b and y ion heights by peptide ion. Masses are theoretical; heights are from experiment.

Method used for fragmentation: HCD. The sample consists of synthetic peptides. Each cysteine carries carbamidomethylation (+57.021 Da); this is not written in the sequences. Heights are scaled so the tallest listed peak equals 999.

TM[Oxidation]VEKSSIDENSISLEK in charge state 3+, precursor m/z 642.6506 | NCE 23
147.113 81 y1
249.090 334 b2
276.155 60 y2
338.697 9 y6^2+
348.159 79 b3
389.239 47 y3
390.184 47 b7^2+
395.719 31 y7^2+
446.726 52 b8^2+
460.240 30 y8^2+
476.271 210 y4
477.201 35 b4
504.239 230 b9^2+
517.754 62 y9^2+
568.761 186 b10^2+
589.356 168 y5
605.296 12 b5
625.782 105 b11^2+
669.298 154 b12^2+
676.388 260 y6
692.328 15 b6
725.375 74 y13^2+
779.360 118 b7
789.896 218 y14^2+
790.430 361 y7
839.431 999 y15^2+
890.419 32 b16^2+
892.444 85 b8
912.948 66 y16^2+
919.473 151 y8
1007.471 40 b9
1034.500 309 y9
1136.514 35 b10
1321.648 11 y12

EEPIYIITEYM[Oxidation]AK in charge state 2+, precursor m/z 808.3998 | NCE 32
147.113 49 y1
218.150 93 y2
259.092 483 b2
356.145 206 b3
365.185 223 y3
469.229 100 b4
528.249 364 y4
632.293 125 b5
657.291 221 y5
679.357 105 y11^2+
745.377 70 b6
758.339 726 y6
858.461 8 b7
871.423 999 y7
984.507 632 y8
1147.570 871 y9
1260.654 99 y10
1357.707 124 y11

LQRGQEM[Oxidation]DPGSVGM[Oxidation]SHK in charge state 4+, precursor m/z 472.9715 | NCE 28
147.113 80 y1
242.150 95 b2
284.172 130 y2
288.134 127 y5^2+
292.169 54 b5^2+
305.817 92 y9^3+
337.668 109 y6^2+
356.690 88 b6^2+
371.204 66 y3
381.184 76 y7^2+
393.171 33 y11^3+
409.695 51 y8^2+
430.208 93 b7^2+
436.185 45 y12^3+
458.221 999 y9^2+
487.722 473 b8^2+
515.735 151 y10^2+
518.239 86 y4
549.912 175 y15^3+
564.759 124 b10^2+
575.261 719 y5
583.331 126 b5
589.252 78 y11^2+
592.598 298 y16^3+
608.275 236 b11^2+
653.774 34 y12^2+
674.329 172 y6
712.374 84 b6
746.314 31 y14^2+
761.361 117 y7
818.383 116 y8
859.409 35 b7
915.435 93 y9
974.436 126 b8

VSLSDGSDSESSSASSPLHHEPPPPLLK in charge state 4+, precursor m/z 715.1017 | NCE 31
147.113 137 y1
187.108 375 b2
260.197 130 y2
300.192 35 b3
381.250 133 y7^2+
387.224 99 b4
470.334 115 y4
502.251 84 b5
514.300 43 y9^2+
559.272 29 b6
567.386 198 y5
582.830 132 y10^2+
598.656 33 y17^3+
627.667 27 y18^3+
646.304 30 b7
664.439 203 y6
687.898 462 y12^2+
731.414 241 y13^2+
761.331 123 b8
761.492 999 y7
774.930 716 y14^2+
810.449 558 y15^2+
848.363 83 b9
853.405 86 y25^3+
853.965 638 y16^2+
890.535 109 y8
897.481 447 y17^2+
904.431 38 b27^3+
940.997 522 y18^2+
977.406 96 b10
1005.518 123 y19^2+
1027.594 144 y9
1049.034 155 y20^2+
1064.438 38 b11
1106.548 116 y21^2+
1150.064 37 y22^2+
1164.652 48 y10
1178.574 53 y23^2+
1236.088 33 y24^2+
1279.604 59 y25^2+
1374.789 36 y12

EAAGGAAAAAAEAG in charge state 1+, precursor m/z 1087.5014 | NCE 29
201.087 79 b2
272.124 156 b3
276.119 40 y3
386.167 46 b5
457.204 202 b6
528.241 586 b7
560.267 73 y7
599.278 947 b8
670.315 999 b9
741.353 716 b10
812.390 393 b11
941.432 252 b12
1012.469 70 b13

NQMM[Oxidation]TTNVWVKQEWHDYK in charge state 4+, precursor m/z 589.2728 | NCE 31
147.113 330 y1
243.109 544 b2
310.176 999 y2
374.149 82 b3
425.203 182 y3
473.567 73 y10^3+
562.262 285 y4
567.272 399 y8^2+
578.286 139 y13^3+
616.807 407 y9^2+
709.846 633 y10^2+
748.341 179 y5
759.380 217 y11^2+
816.402 327 y12^2+
866.926 148 y13^2+
877.384 80 y6
917.450 342 y14^2+
990.967 55 y15^2+
1005.442 165 y7
1133.537 254 y8
1232.606 70 y9

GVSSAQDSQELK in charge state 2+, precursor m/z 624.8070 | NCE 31
147.113 337 y1
157.097 558 b2
244.129 231 b3
260.197 183 y2
389.239 129 y3
402.198 87 b5
424.211 98 y7^2+
459.730 145 y8^2+
503.246 118 y9^2+
546.762 159 y10^2+
604.330 310 y5
719.357 681 y6
847.416 778 y7
918.453 609 y8
1005.485 517 y9
1092.517 999 y10

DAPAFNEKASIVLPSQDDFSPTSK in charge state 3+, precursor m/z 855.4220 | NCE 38
147.113 92 y1
187.071 95 b2
234.145 288 y2
284.124 167 b3
335.193 123 y3
355.161 190 b4
432.245 999 y4
502.230 84 b5
519.277 466 y5
604.775 141 y11^2+
616.273 32 b6
661.317 43 y12^2+
666.346 208 y6
745.315 82 b7
781.373 174 y7
846.428 50 y16^2+
873.410 27 b8
896.400 195 y8
944.447 134 b9
1024.458 97 y9
1031.479 206 b10
1111.490 264 y10
1144.563 102 b11
1208.543 474 y11
1243.632 39 b12
1321.627 38 y12
1420.695 26 y13

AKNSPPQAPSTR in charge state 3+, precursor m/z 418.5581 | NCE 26
175.119 22 y1
200.139 30 b2
230.629 380 y4^2+
249.637 65 b5^2+
266.148 41 y5^2+
276.167 15 y2
298.164 123 b6^2+
314.182 13 b3
330.177 5 y6^2+
362.193 121 b7^2+
363.199 100 y3
378.704 58 y7^2+
397.711 55 b8^2+
401.214 74 b4
427.230 106 y8^2+
460.251 999 y4
498.267 94 b5
531.289 414 y5
591.815 17 y11^2+
595.320 48 b6
659.347 82 y6
723.378 114 b7
756.400 53 y7
794.416 49 b8
853.453 4 y8

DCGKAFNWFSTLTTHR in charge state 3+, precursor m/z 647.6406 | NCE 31
175.119 104 y1
207.116 20 y3^2+
276.065 130 b2
312.178 57 y2
314.182 35 y5^2+
333.086 16 b3
364.706 47 y6^2+
408.222 79 y7^2+
413.226 124 y3
461.181 17 b4
481.756 40 y8^2+
490.208 118 b8^2+
514.273 435 y4
532.218 57 b5
563.742 40 b9^2+
574.796 13 y9^2+
627.357 288 y5
679.287 74 b6
705.352 33 y11^2+
728.405 333 y6
740.870 15 y12^2+
793.330 251 b7
804.918 19 y13^2+
815.437 999 y7
833.428 70 y14^2+
979.409 285 b8
1126.477 14 b9

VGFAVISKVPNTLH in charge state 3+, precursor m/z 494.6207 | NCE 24
156.077 467 y1
157.097 357 b2
269.161 41 y2
291.156 277 y5^2+
304.166 300 b3
340.690 35 y6^2+
370.208 29 y3
375.203 370 b4
401.745 40 b8^2+
404.737 96 y7^2+
448.253 327 y8^2+
451.279 55 b9^2+
474.271 142 b5
484.251 30 y4
499.805 2 b10^2+
504.795 766 y9^2+
554.330 748 y10^2+
556.827 2 b11^2+
581.304 530 y5
587.355 47 b6
589.848 615 y11^2+
607.351 5 b12^2+
663.382 413 y12^2+
663.893 270 b13^2+
674.387 16 b7
680.373 94 y6
691.893 999 y13^2+
802.482 84 b8
808.468 33 y7
895.500 91 y8
901.551 28 b9
1008.584 48 y9
1107.652 7 y10
1178.689 2 y11

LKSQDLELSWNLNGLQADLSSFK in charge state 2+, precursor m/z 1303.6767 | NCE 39
147.113 411 y1
242.186 486 b2
294.181 734 y2
329.218 177 b3
381.213 655 y3
457.277 99 b4
468.245 999 y4
572.304 415 b5
581.329 858 y5
696.356 681 y6
767.393 756 y7
814.430 325 b7
895.452 473 y8
927.515 148 b8
1065.557 449 y10
1179.600 474 y11
1292.684 135 y12
1406.727 271 y13
1679.839 154 y15